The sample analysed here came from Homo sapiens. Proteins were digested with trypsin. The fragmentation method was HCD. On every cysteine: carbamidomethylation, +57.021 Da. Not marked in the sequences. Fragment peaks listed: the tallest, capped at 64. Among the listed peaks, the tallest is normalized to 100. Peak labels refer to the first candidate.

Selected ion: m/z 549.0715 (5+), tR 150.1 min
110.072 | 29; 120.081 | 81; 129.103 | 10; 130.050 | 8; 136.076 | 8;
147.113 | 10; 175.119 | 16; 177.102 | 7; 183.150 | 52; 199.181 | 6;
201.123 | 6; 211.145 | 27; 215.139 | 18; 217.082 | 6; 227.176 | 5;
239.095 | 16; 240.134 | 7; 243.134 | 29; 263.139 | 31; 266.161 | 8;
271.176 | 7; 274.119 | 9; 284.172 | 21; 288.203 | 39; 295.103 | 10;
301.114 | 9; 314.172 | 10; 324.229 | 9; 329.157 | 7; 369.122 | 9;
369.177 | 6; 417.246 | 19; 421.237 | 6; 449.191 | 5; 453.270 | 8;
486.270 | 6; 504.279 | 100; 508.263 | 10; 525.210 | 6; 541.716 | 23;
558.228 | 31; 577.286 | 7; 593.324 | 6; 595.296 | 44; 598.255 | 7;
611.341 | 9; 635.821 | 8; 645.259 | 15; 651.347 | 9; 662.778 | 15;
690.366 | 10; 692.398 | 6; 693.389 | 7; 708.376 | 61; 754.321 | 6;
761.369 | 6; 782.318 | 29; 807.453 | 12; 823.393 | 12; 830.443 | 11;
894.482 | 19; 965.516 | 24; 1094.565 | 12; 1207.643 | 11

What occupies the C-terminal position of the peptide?
K, lysine.

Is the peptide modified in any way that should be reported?
No modification to report.

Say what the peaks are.
147.113 -> y_1, 284.172 -> y_2, 508.263 -> y_4, 595.296 -> y_5, 708.376 -> y_6, 807.453 -> y_7, 894.482 -> y_8, 965.516 -> y_9, 1094.565 -> y_10, 1207.643 -> y_11, 329.157 -> b_3, 558.228 -> b_5, 645.259 -> b_6, 782.318 -> b_7, 541.716 -> b_10^2+, 598.255 -> b_11^2+, 662.778 -> b_12^2+, 129.103 -> y_1-H2O, 266.161 -> y_2-H2O, 577.286 -> y_5-H2O, 690.366 -> y_6-H2O, 754.321 -> a_7, 301.114 -> int QGD, 314.172 -> int LEA, 324.229 -> int PIL, 449.191 -> int SSHH, 453.270 -> int LEPI, 611.341 -> int PILEAS, 110.072 -> immonium H

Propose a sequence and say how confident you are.
RGDNDSHQGDLEPILEASVLSSHHK
Confidence in the match: 99%
Alternative assignments: none

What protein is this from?
Adiponectin receptor protein 2 (ADIPOR2, Q86V24), residues 32 to 56.

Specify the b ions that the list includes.
b3, b5, b6, b7, b10, b11 and b12.

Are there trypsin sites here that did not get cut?
1; cleavage was missed after R1.

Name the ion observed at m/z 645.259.
m/z 645.259 is due to b_6, that is, the first 6 residues (RGDNDS), charge 1+.